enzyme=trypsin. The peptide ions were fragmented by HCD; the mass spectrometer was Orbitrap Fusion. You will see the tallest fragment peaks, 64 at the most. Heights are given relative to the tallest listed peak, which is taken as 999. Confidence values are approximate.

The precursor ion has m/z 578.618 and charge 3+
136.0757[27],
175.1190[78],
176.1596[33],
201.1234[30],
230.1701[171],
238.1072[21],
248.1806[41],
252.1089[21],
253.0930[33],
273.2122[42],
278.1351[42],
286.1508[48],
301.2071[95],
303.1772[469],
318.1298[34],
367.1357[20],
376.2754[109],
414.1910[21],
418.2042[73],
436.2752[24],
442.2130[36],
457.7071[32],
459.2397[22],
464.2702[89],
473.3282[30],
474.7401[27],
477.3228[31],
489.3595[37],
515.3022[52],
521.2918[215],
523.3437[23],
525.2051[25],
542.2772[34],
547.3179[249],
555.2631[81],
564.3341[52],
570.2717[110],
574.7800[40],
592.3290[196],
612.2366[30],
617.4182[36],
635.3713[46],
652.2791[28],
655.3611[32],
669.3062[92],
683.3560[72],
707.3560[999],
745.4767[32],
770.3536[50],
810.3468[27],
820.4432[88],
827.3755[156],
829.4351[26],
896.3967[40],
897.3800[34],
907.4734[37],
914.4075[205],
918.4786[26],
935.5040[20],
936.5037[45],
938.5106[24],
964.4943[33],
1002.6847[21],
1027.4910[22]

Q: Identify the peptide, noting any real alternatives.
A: [TMT6plex]-AYGADLSGTNHDQR (prob. 99%)

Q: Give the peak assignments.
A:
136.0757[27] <Y immonium>,
175.1190[78] <y1>,
176.1596[33] <none>,
201.1234[30] <internal LS>,
230.1701[171] <whole tag>,
238.1072[21] <none>,
248.1806[41] <none>,
252.1089[21] <internal NH>,
253.0930[33] <internal HD>,
273.2122[42] <a1>,
278.1351[42] <y4^2+>,
286.1508[48] <y2-NH3>,
301.2071[95] <b1>,
303.1772[469] <y2>,
318.1298[34] <none>,
367.1357[20] <internal NHD>,
376.2754[109] <none>,
414.1910[21] <y7^2+>,
418.2042[73] <y3>,
436.2752[24] <a2>,
442.2130[36] <none>,
457.7071[32] <y8^2+>,
459.2397[22] <none>,
464.2702[89] <b2>,
473.3282[30] <none>,
474.7401[27] <none>,
477.3228[31] <none>,
489.3595[37] <none>,
515.3022[52] <none>,
521.2918[215] <b3>,
523.3437[23] <none>,
525.2051[25] <none>,
542.2772[34] <none>,
547.3179[249] <none>,
555.2631[81] <y4>,
564.3341[52] <a4>,
570.2717[110] <none>,
574.7800[40] <none>,
592.3290[196] <b4>,
612.2366[30] <none>,
617.4182[36] <none>,
635.3713[46] <none>,
652.2791[28] <y5-NH3>,
655.3611[32] <none>,
669.3062[92] <y5>,
683.3560[72] <none>,
707.3560[999] <b5>,
745.4767[32] <none>,
770.3536[50] <y6>,
810.3468[27] <y7-NH3>,
820.4432[88] <b6>,
827.3755[156] <y7>,
829.4351[26] <none>,
896.3967[40] <y8-H2O>,
897.3800[34] <y8-NH3>,
907.4734[37] <b7>,
914.4075[205] <y8>,
918.4786[26] <none>,
935.5040[20] <none>,
936.5037[45] <a8>,
938.5106[24] <none>,
964.4943[33] <b8>,
1002.6847[21] <none>,
1027.4910[22] <y9>

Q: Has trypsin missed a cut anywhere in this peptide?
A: No, none.

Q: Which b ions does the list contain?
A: b1, b2, b3, b4, b5, b6, b7 and b8.

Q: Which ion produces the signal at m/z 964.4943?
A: Ion b8 is the peak at m/z 964.4943: the first 8 residues (AYGADLSG), charge 1+.

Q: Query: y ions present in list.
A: y1, y2, y3, y4, y5, y6, y7, y8 and y9.